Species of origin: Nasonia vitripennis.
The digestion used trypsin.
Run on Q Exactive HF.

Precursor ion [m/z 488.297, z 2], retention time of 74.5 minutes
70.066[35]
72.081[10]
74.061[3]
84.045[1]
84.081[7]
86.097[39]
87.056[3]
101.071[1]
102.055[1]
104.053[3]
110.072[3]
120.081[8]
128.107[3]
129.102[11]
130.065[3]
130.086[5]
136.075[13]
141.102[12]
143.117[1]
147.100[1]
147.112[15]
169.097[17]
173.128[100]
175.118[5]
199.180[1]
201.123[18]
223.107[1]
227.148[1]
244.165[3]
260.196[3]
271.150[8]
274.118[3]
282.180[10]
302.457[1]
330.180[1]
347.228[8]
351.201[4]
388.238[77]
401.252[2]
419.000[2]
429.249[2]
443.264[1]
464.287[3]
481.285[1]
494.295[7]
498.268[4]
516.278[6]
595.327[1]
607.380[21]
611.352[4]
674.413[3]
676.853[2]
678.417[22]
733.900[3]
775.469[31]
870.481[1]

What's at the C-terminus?
Lysine [K].

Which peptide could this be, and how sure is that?
1. SIPALFSIK | 99%

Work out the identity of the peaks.
- 70.066: P immonium
- 84.081: K-NH3 immonium
- 86.097: L/I immonium
- 120.081: F immonium
- 129.102: y1-H2O
- 130.086: y1-NH3
- 141.102: internal-PA-CO
- 147.112: y1
- 169.097: internal-PA
- 173.128: a2
- 201.123: b2
- 260.196: y2
- 282.180: internal-IPA
- 347.228: y3
- 351.201: b4-H2O
- 388.238: y7 2+
- 429.249: internal-PALF
- 464.287: b5-H2O
- 494.295: y4
- 516.278: internal-PALFS
- 607.380: y5
- 611.352: b6-H2O
- 678.417: y6
- 775.469: y7

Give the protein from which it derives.
DNA/RNA non-specific endonuclease/pyrophosphatase/phosphodiesterase domain-containing protein (A0A7M7G380), residues 109 to 117.